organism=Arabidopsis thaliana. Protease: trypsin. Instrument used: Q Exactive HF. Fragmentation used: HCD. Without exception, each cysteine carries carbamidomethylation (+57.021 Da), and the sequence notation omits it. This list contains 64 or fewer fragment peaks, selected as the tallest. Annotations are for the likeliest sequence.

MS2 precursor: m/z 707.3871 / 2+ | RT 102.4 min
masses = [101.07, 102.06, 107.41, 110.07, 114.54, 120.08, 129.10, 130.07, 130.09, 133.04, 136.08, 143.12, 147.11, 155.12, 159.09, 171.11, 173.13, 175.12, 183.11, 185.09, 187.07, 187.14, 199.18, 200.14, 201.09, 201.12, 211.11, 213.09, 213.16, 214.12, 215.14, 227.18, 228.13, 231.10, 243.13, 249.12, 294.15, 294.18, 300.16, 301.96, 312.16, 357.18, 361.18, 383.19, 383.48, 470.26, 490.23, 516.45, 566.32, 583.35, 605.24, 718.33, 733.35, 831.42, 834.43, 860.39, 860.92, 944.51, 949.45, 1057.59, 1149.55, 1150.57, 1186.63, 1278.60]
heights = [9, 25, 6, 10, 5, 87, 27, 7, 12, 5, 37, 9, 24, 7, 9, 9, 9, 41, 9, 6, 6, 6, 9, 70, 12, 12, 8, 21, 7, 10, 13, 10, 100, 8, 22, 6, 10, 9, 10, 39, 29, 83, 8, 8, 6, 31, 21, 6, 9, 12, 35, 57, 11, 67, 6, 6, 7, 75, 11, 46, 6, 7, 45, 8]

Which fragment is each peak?
175.12 is y1, 361.18 is y3, 490.23 is y4, 718.33 is y6, 831.42 is y7, 944.51 is y8, 1057.59 is y9, 1186.63 is y10, 228.13 is b2, 357.18 is b3, 470.26 is b4, 583.35 is b5, 211.11 is b2-NH3, 566.32 is b5-NH3, 200.14 is a2, 187.07 is internal-AD, 199.18 is internal-IL-CO, 201.09 is internal-EA, 215.14 is internal-LE-CO, 227.18 is internal-IL, 243.13 is internal-LE, 102.06 is immonium E

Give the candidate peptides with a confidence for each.
NLEILILDEADR
ID confidence: 90%